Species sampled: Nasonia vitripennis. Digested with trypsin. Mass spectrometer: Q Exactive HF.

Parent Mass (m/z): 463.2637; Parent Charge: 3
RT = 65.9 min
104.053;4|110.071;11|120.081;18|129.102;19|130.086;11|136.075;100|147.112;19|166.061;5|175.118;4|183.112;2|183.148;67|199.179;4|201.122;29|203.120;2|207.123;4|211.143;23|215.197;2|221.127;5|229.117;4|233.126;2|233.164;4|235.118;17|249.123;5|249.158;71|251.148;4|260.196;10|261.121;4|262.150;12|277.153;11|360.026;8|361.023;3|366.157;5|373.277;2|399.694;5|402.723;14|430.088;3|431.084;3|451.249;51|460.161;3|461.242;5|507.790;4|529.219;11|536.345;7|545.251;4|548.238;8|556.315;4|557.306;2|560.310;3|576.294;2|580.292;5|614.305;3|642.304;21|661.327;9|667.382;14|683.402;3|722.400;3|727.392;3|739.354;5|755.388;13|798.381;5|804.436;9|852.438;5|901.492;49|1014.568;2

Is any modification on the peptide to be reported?
No modification to report.

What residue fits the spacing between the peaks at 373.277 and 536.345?
Here the gap is 163.068, a match for tyrosine (Y) with its residue mass of 163.063.

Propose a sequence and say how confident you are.
IYPLPHMYIIK
How sure: very high, 99%

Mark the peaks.
104.053 -> imm(M); 110.071 -> imm(H); 129.102 -> y1-H2O; 130.086 -> y1-NH3; 136.075 -> imm(Y); 147.112 -> y1; 183.148 -> int(PL-CO); 207.123 -> int(PH-CO); 211.143 -> int(PL); 233.126 -> int(YP-CO); 235.118 -> int(PH); 249.158 -> a2; 260.196 -> y2; 261.121 -> int(YP); 277.153 -> b2; 366.157 -> int(PHM); 373.277 -> y3; 402.723 -> y6++; 451.249 -> y7++; 507.790 -> y8++; 529.219 -> int(PHMY); 536.345 -> y4; 545.251 -> int(HMYI); 556.315 -> y9++; 576.294 -> int(PLPHM); 642.304 -> int(PHMYI); 667.382 -> y5; 739.354 -> int(PLPHMY); 755.388 -> int(PHMYII); 804.436 -> y6; 852.438 -> b7; 901.492 -> y7; 1014.568 -> y8

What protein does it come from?
Succinate dehydrogenase [ubiquinone] iron-sulfur subunit, mitochondrial (A0A7M6URY8), residues 124 to 134 (other genes whose proteins hold it: 6).

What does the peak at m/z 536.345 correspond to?
m/z 536.345, ion y4, the last 4 residues (YIIK), charge 1+.

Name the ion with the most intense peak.
m/z: 136.075 | Ion: imm(Y) | Description: the immonium ion of tyrosine

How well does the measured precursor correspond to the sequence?
Calculated m/z 463.2651 implies an error of -2.9 ppm.